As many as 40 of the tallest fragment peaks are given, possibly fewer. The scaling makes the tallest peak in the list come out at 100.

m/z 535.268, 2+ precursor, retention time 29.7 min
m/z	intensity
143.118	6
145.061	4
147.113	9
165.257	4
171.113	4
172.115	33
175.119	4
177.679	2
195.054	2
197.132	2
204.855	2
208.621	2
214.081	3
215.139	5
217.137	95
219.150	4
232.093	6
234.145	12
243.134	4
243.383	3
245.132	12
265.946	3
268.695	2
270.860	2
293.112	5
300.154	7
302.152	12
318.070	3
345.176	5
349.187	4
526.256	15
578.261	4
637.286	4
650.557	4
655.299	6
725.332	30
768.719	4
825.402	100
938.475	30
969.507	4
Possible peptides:
* MLGLEYESK 0.90
Mods: none | Calculated monoisotopic mass: 1068.5161 Da | Bonds covered: 7 of 8 | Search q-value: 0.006 | Measured neutral mass: 1068.521 Da
Assigned peaks: 143.118 is int. LG-CO, 147.113 is y1, 171.113 is int. LG, 215.139 is int. LE-CO, 217.137 is a2, 234.145 is y2, 243.134 is int. LE, 245.132 is b2, 293.112 is int. EY, 300.154 is int. GLE, 302.152 is b3, 345.176 is y3-H2O, 526.256 is y4, 637.286 is y5-H2O, 655.299 is y5, 825.402 is y7, 938.475 is y8

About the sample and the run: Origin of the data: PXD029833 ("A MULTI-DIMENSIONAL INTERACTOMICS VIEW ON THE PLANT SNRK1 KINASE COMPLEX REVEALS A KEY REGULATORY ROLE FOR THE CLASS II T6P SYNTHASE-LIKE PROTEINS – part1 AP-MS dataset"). The sample was prepared from Arabidopsis thaliana. Digested with trypsin.